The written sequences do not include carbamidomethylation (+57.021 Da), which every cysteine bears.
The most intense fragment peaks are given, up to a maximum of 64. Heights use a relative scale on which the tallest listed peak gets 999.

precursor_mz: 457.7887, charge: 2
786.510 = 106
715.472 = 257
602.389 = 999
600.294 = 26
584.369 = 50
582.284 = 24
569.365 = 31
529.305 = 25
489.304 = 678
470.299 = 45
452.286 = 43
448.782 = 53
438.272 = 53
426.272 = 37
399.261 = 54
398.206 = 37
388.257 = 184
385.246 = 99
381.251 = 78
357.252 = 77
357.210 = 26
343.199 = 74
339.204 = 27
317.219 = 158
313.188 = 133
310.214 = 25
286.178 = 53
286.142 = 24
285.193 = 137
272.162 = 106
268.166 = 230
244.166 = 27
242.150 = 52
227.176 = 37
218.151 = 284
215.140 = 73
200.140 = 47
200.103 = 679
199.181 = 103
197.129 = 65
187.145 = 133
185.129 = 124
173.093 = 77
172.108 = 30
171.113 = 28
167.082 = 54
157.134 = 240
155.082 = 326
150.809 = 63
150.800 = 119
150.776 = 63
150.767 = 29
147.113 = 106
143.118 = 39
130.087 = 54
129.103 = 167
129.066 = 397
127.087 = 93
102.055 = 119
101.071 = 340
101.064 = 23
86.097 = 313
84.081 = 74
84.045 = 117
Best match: GAALITAVAK
Match probability: 99%
PTMs: none | Elemental formula: C41H75N11O12 | Backbone bonds with an ion: 8 of 9 | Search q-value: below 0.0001 | Source protein: Hexokinase HKDC1 (HKDC1, Q2TB90) | Protein positions: 899-908 | Observed mass: 913.563 Da
Ions assigned: {"immonium K-NH3": 84.081, "immonium L/I": 86.097, "a2": 101.071, "b2": 129.066, "y1-H2O": 129.103, "y1-NH3": 130.087, "internal AV-CO": 143.118, "y1": 147.113, "internal TA-H2O": 155.082, "internal AL-CO": 157.134, "internal AV": 171.113, "a3": 172.108, "internal TA": 173.093, "internal AL": 185.129, "internal IT-CO": 187.145, "internal IT-H2O": 197.129, "internal LI-CO": 199.181, "b3": 200.103, "y2-H2O": 200.140, "internal IT": 215.140, "y2": 218.151, "internal LI": 227.176, "internal AVA": 242.150, "internal ITA-H2O": 268.166, "internal TAV": 272.162, "a4": 285.193, "internal ITA": 286.178, "b4": 313.188, "y3": 317.219, "internal TAVA": 343.199, "y8-NH3++": 385.246, "y4": 388.257, "internal ALIT": 399.261, "b5": 426.272, "precursor-H2O++": 448.782, "y5": 489.304, "y6": 602.389, "y7": 715.472, "y8": 786.510}

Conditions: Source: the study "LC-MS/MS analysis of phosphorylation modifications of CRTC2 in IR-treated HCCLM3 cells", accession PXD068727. This one is from Homo sapiens. Sample details: strain: HCCLM3; material: cells; treatment: ionizing irradiation; extract: CRTC2 pull-down, tryptic digest. The digesting enzyme was trypsin. Spectra were recorded on Orbitrap Eclipse using HCD fragmentation.